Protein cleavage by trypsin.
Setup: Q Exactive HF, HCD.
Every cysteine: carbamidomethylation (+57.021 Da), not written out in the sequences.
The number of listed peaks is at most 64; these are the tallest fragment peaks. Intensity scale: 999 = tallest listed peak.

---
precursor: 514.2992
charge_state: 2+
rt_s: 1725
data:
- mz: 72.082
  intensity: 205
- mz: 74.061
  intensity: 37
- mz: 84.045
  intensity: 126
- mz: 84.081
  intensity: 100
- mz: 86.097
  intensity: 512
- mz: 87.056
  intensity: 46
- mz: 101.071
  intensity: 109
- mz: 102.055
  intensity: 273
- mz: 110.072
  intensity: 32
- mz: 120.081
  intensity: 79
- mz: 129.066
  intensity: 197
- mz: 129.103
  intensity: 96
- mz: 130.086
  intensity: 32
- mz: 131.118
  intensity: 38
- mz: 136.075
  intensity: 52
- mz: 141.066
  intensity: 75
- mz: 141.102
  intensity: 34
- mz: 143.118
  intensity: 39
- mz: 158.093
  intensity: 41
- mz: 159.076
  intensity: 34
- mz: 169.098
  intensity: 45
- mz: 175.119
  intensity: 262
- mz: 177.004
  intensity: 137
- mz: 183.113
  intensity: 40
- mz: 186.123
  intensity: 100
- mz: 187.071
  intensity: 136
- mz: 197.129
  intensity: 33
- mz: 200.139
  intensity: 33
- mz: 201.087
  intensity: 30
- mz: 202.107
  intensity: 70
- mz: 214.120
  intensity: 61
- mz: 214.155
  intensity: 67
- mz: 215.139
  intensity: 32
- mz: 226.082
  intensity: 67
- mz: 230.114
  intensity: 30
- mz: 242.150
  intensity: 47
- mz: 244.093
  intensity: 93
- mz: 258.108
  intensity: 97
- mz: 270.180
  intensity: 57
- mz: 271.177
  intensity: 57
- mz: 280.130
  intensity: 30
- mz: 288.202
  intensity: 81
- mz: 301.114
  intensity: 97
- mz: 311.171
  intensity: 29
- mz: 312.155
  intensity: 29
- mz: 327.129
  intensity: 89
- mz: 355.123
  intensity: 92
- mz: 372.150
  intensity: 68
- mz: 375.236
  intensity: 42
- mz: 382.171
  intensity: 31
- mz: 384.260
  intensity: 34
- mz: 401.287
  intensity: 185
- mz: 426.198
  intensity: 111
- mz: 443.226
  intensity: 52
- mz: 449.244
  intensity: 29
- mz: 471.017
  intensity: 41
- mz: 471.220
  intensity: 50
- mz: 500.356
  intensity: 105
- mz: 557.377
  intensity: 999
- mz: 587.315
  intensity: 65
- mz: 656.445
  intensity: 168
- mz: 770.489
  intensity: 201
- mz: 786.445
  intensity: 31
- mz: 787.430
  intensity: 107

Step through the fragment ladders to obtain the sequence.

Precursor at m/z 514.2992 and 2+, hence neutral mass 1026.584 Da.

For the y series, read from the C-terminus and start from water plus a proton (19.018):
y1 175.119: +156.101 = R
y2 288.202: +113.083 = L/I
y3 401.287: +113.085 = L/I
y4 500.356: +99.069 = V
y5 557.377: +57.021 = G
y6 656.445: +99.068 = V
y7 770.489: +114.044 = N
MH+ minus the last y ion: 257.10 = perhaps A + W, or C(+57.02) + P, or E + Q (order unknown)

From a start of one proton (1.007), the b ions read from the N-terminal end:
b? 129.066: +128.059 = perhaps Q, or A + G (order unknown)
b? 258.108: +129.042 = E
b? 372.150: +114.042 = N
b? 471.220: +99.070 = V

Together the steps give [128.059]ENVGVLLR, with each open stretch written as its mass. Mass does not tell L from I, so L stands for either.

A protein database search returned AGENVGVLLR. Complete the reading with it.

128.059 = AG (calculated 128.059)
Total: 1026.582 Da calculated, 1026.584 Da from the precursor.

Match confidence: secure
Matched peaks:
immonium V: 72.08
immonium E-H2O: 84.05
immonium L/I: 86.10
immonium N: 87.06
a2: 101.07
immonium E: 102.06
b2: 129.07
y1-NH3: 158.09
int. GE-CO: 159.08
y1: 175.12
int. NV-CO: 186.12
int. GE: 187.07
int. NV: 214.12
int. EN-H2O: 226.08
a3: 230.11
int. EN: 244.09
b3: 258.11
int. GVL: 270.18
y2-NH3: 271.18
y2: 288.20
int. GEN: 301.11
b4-NH3: 355.12
b4: 372.15
y3-NH3: 384.26
y3: 401.29
a5: 443.23
b5: 471.22
y4: 500.36
y5: 557.38
y6: 656.45
y7: 770.49